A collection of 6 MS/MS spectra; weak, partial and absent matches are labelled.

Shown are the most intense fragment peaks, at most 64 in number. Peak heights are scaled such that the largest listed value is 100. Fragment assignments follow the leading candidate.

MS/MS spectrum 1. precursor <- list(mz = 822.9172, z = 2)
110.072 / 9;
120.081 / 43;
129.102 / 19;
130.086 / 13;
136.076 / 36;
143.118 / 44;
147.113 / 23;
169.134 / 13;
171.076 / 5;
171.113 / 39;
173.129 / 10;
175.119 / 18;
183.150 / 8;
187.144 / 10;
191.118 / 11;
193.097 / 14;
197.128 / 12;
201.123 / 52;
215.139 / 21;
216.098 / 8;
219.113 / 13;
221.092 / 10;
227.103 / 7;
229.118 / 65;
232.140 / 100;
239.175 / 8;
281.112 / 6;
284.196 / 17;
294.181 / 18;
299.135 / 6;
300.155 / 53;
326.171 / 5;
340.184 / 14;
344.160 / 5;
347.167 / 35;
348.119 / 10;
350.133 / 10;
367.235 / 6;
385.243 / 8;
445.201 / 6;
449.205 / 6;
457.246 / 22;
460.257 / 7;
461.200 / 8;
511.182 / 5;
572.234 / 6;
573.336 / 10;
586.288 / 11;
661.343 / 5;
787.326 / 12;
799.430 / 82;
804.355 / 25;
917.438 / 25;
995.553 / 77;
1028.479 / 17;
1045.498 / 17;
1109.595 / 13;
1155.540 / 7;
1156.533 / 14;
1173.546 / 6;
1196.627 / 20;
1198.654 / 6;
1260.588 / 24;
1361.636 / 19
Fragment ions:
y1	147.113
y2	294.181
y3	457.246
y4	586.288
y5	804.355
y6	917.438
y7	1045.498
y8	1173.546
y9	1260.588
y10	1361.636
b2	171.113
b3	284.196
b4	385.243
y1-H2O	129.102
y1-NH3	130.086
y5-NH3	787.326
y7-NH3	1028.479
y8-H2O	1155.540
y8-NH3	1156.533
b4-H2O	367.235
a2	143.118
TSQQ internal	445.201
LW(+31.99)E internal	461.200
W(+31.99)EY internal	511.182
imm F	120.081
imm Y	136.076
Proposed sequence: GLLTSQQLW(+31.99)EYFK
Est. probability: 90%

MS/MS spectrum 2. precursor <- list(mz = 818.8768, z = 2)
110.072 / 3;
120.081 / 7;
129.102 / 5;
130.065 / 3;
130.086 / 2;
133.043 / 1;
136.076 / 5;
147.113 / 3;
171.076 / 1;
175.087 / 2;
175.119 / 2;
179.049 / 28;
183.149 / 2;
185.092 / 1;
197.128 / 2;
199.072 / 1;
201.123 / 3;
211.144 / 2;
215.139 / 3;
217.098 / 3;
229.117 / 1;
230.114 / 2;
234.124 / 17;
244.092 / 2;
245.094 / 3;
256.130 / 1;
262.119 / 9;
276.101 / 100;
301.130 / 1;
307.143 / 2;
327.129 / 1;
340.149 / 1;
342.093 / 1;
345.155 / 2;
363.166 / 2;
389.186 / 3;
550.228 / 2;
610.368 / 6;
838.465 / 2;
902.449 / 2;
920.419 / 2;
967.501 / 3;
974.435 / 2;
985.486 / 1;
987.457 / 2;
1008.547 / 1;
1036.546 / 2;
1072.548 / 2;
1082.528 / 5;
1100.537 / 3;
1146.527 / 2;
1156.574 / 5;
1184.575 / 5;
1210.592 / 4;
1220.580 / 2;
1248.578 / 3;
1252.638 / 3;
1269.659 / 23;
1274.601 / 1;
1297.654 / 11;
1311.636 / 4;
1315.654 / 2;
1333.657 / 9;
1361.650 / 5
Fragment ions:
y1	179.049
y2	276.101
y3	389.186
y9	1146.527
b2	262.119
b3	363.166
b10	1248.578
b11	1361.650
y7-CH4SO	838.465
y8-CH4SO	967.501
y9-CH4SO	1082.528
y10-CH4SO	1210.592
y11-CH4SO	1311.636
b2-NH3	245.094
b3-H2O	345.155
b8-CH4SO	974.435
b10-CH4SO	1184.575
b11-CH4SO	1297.654
a2	234.124
a10	1220.580
a11	1333.657
PI-CO internal	183.149
PI internal	211.144
TQ internal	230.114
QD internal	244.092
imm F	120.081
imm C(cam)	133.043
Proposed sequence: NFTQDEM(+15.99)RPIIPC(+57.02)
Est. probability: 98%
Specificity: one end was not made by the enzyme

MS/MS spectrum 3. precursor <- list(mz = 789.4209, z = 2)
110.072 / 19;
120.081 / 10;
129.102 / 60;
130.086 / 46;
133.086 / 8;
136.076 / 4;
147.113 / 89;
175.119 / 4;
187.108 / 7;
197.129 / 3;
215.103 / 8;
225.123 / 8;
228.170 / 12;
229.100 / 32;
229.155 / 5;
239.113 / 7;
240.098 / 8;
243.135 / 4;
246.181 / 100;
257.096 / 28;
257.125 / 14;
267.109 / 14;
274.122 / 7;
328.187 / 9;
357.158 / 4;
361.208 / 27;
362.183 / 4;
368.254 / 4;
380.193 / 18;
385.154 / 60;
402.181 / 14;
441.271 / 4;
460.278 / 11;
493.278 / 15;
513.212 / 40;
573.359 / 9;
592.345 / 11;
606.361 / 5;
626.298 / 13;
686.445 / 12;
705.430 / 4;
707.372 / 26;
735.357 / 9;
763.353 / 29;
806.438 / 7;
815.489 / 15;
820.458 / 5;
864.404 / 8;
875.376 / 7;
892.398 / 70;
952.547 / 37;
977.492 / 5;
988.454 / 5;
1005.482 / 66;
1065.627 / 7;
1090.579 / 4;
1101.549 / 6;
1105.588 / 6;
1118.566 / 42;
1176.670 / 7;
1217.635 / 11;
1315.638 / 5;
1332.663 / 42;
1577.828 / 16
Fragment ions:
y1	147.113
y2	246.181
y3	361.208
y4	460.278
y5	573.359
y6	686.445
y7	815.489
y8	952.547
y9	1065.627
y10	1176.670
b2	274.122
b3	402.181
b4	513.212
b5	626.298
b6	763.353
b7	892.398
b8	1005.482
b9	1118.566
b10	1217.635
b11	1332.663
y1-H2O	129.102
y1-NH3	130.086
y2-H2O	228.170
y2-NH3	229.155
b3-NH3	385.154
b7-NH3	875.376
b8-NH3	988.454
b9-NH3	1101.549
b11-NH3	1315.638
a6	735.357
a7	864.404
a8	977.492
precursor	1577.828
VD-CO internal	187.108
Q(-17.03)L-CO internal	197.129
VD internal	215.103
Q(-17.03)L internal	225.123
HE-CO internal	239.113
QQ(-17.03) internal	240.098
EL internal	243.135
HE internal	267.109
LVD internal	328.187
Q(-17.03)LH internal	362.183
LHE internal	380.193
LLVD internal	441.271
LHEL internal	493.278
imm H	110.072
Proposed sequence: C(+57.02)IQQ(-17.03)LHELLVDVK
Est. probability: 60%
Other possibilities: C(+57.02)IQ(-17.03)QLHELLVDVK (confidence 15%); something unlisted (confidence 25%)

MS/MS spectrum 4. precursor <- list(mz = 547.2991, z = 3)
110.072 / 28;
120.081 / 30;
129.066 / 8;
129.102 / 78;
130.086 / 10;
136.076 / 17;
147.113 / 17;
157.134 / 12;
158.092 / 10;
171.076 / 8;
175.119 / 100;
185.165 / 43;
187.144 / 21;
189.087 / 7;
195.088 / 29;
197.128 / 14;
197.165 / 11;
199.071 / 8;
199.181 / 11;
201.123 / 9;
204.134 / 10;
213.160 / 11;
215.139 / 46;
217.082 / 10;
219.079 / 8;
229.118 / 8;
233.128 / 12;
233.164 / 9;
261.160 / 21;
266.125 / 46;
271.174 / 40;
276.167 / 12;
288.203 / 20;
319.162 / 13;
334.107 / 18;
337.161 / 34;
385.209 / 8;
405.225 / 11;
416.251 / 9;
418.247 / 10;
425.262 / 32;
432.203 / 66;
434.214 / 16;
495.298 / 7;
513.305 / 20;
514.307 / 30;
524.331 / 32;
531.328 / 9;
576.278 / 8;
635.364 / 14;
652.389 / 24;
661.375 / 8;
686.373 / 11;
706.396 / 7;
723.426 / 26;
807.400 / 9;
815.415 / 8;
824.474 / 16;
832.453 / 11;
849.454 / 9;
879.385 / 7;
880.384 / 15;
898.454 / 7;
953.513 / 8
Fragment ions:
y1	175.119
y2	288.203
y3	425.262
y4	524.331
y5	652.389
y6	723.426
y7	824.474
y8	953.513
b6	686.373
b7	815.415
y1-NH3	158.092
y2-NH3	271.174
y5-NH3	635.364
y6-NH3	706.396
b8-H2O	898.454
imm H	110.072
Proposed sequence: KLLDTDETAQVHLR isolated at M+1
Est. probability: 99%

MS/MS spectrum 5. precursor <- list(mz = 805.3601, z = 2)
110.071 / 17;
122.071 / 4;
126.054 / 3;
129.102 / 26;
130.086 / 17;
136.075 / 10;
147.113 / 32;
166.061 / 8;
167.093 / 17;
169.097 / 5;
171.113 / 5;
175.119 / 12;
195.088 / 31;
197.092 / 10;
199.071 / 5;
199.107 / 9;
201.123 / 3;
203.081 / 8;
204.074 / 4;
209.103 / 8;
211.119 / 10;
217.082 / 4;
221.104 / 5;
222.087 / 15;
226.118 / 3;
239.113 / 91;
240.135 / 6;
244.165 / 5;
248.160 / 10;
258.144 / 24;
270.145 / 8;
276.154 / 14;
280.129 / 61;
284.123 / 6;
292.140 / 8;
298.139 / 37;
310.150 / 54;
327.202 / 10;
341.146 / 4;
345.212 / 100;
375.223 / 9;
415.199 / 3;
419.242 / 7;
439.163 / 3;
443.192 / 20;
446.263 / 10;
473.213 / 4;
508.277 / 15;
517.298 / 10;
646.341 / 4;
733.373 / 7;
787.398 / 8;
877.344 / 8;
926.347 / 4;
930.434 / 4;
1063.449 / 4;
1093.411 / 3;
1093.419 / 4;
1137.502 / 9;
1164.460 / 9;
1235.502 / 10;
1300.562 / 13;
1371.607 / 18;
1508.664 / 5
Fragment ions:
y1	147.113
y2	276.154
y3	375.223
y4	446.263
y5	517.298
y6	646.341
y7	733.373
y10	1137.502
y11	1300.562
y12	1371.607
y13	1508.664
b2	239.113
b3	310.150
b4	473.213
b7	877.344
b9	1093.419
b10	1164.460
b11	1235.502
y1-H2O	129.102
y1-NH3	130.086
y2-H2O	258.144
y9-NH3	1063.449
b2-H2O	221.104
b3-H2O	292.140
a2	211.119
AV internal	171.113
ES-H2O internal	199.071
HA internal	209.103
ES internal	217.082
YGW(+31.99) internal	439.163
imm H	110.071
imm Y	136.075
Proposed sequence: THAYGW(+31.99)ESEAAVEK
Est. probability: 85%
Other possibilities: something unlisted (confidence 15%)

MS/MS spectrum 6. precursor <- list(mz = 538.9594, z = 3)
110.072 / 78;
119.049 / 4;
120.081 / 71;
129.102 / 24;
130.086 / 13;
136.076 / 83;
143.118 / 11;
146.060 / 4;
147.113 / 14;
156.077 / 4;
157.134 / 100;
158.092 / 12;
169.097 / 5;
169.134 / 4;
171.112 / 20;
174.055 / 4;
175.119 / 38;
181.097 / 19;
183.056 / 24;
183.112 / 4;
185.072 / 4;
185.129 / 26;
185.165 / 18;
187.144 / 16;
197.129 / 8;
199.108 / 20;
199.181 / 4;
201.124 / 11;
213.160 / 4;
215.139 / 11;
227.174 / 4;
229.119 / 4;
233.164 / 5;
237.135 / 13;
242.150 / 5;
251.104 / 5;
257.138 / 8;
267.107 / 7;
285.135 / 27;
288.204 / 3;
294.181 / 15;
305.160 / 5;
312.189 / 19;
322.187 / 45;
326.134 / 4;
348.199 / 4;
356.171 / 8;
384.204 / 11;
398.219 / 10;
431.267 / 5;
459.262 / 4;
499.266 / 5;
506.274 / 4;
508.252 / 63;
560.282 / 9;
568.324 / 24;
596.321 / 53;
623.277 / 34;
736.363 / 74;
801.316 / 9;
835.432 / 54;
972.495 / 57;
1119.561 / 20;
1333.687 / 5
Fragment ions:
y1	175.119
y2	322.187
y4	508.252
y5	623.277
y6	736.363
y7	835.432
y8	972.495
y9	1119.561
y9^2+	560.282
y11	1333.687
b2	185.129
y1-NH3	158.092
y2-NH3	305.160
a2	157.134
PT-CO internal	171.112
PT-H2O internal	181.097
VI-CO internal	185.165
TI-CO internal	187.144
TI-H2O internal	197.129
PT internal	199.108
ID-CO internal	201.124
VI internal	213.160
TI internal	215.139
ID internal	229.119
HV internal	237.135
FH-CO internal	257.138
FH internal	285.135
LPT-H2O internal	294.181
LPT internal	312.189
FHV internal	384.204
IFH internal	398.219
PTIF internal	459.262
TIFH internal	499.266
PTIFH internal	596.321
imm H	110.072
imm F	120.081
Proposed sequence: ALPTIFHVIDGEFR
Est. probability: 99%
Specificity: one end was not made by the enzyme

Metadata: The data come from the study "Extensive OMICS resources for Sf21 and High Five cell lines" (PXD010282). Species listed for the study: Spodoptera frugiperda and Trichoplusia ni. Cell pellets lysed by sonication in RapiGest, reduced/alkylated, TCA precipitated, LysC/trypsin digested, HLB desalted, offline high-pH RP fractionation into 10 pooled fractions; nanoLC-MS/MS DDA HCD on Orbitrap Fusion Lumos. The protein sample was treated with trypsin for digestion. Note that fragments of known charge are reported as if singly charged.